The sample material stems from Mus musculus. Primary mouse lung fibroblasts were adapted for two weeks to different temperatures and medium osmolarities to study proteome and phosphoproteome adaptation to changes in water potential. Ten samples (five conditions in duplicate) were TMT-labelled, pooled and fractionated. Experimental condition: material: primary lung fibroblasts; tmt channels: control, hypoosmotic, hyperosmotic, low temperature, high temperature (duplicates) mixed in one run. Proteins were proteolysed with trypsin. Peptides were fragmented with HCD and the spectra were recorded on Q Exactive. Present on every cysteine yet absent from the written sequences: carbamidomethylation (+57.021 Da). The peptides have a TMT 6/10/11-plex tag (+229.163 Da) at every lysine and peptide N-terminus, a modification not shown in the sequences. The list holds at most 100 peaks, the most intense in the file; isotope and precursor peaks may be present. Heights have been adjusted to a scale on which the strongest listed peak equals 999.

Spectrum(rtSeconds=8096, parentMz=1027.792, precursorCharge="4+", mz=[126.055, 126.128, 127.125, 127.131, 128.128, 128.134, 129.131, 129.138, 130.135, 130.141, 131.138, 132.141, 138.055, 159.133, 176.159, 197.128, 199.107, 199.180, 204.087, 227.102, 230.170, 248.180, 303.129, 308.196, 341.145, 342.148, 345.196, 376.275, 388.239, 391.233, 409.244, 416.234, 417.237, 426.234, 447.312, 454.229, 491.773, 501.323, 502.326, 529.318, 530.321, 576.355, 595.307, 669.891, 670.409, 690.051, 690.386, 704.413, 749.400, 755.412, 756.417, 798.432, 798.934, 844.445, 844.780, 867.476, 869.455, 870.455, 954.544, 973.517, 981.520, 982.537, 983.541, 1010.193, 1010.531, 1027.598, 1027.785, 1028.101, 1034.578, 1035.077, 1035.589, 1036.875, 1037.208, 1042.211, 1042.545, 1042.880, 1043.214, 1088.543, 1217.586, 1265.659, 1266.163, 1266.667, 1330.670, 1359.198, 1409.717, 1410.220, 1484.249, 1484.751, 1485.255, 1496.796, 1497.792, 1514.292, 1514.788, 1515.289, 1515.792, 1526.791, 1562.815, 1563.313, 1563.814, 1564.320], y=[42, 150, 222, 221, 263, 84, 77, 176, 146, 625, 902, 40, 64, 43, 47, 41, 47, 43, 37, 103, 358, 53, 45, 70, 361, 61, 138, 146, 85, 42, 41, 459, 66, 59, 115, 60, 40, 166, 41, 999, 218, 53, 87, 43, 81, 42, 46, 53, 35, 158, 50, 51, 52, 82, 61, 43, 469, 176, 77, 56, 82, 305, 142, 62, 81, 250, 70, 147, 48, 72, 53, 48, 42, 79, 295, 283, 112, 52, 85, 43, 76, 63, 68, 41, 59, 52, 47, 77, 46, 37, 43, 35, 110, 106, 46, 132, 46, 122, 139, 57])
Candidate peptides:
1. DAIPENLPPLTADFAEDKDVCKNYQEAK (0.90)
Molecular formula: C171[13C]16H295N39[15N]4O57S | Calculated mass: 4107.1646 Da | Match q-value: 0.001 | Measured neutral mass: 4107.139 Da | Residues whose order the peaks leave open: P4-E5, P8-C21
Fragment matches: 126.128 reporter, 127.125 reporter, 127.131 reporter, 128.128 reporter, 128.134 reporter, 129.131 reporter, 129.138 reporter, 130.135 reporter, 130.141 reporter, 131.138 reporter, 132.141 reporter M+1, 199.107 int(PE-CO), 227.102 int(PE), 230.170 tag ion, 308.196 int(LPP), 341.145 int(PEN), 342.148 int(PEN) M+1, 345.196 b1+, 376.275 y1+, 388.239 a2+, 409.244 int(PPLT), 416.234 b2+, 417.237 b2+ M+1, 447.312 y2+, 454.229 int(IPEN), 501.323 a3+, 502.326 a3+ M+1, 529.318 b3+, 530.321 b3+ M+1, 576.355 y3+, 595.307 int(PPLTAD), 669.891 y7++, 704.413 y4+, 755.412 b5+, 756.417 b5+ M+1, 867.476 y5+, 869.455 b6+, 870.455 b6+ M+1, 954.544 a7+, 981.520 y6+, 982.537 b7+, 983.541 b7+ M+1